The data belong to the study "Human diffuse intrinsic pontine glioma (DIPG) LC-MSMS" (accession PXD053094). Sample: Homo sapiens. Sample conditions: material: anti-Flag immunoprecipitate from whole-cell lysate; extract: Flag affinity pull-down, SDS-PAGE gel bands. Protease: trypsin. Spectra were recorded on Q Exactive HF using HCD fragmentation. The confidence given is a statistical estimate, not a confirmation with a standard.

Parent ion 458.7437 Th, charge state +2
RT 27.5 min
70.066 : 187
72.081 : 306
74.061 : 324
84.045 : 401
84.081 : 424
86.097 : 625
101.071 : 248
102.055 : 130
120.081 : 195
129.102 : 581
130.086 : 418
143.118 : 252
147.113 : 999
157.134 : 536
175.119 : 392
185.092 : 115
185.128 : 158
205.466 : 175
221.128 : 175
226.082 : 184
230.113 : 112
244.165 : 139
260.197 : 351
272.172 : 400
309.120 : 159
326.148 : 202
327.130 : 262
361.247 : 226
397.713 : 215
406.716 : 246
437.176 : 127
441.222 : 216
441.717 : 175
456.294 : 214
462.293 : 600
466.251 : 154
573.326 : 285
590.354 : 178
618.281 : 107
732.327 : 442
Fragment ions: 74.061 -> imm(T); 84.045 -> a1; 84.081 -> imm(K-NH3); 86.097 -> imm(L/I); 101.071 -> imm(Q); 102.055 -> imm(E); 129.102 -> y1-H2O; 130.086 -> y1-NH3; 147.113 -> y1; 226.082 -> b2; 230.113 -> int. TQ; 260.197 -> y2; 309.120 -> b3-H2O; 327.130 -> b3; 361.247 -> y3; 437.176 -> b4-H2O; 462.293 -> y4; 573.326 -> y5-NH3; 590.354 -> y5
Top hit: [-18.0106]-ENTQTTIK - fair
Observed mass: 915.473 Da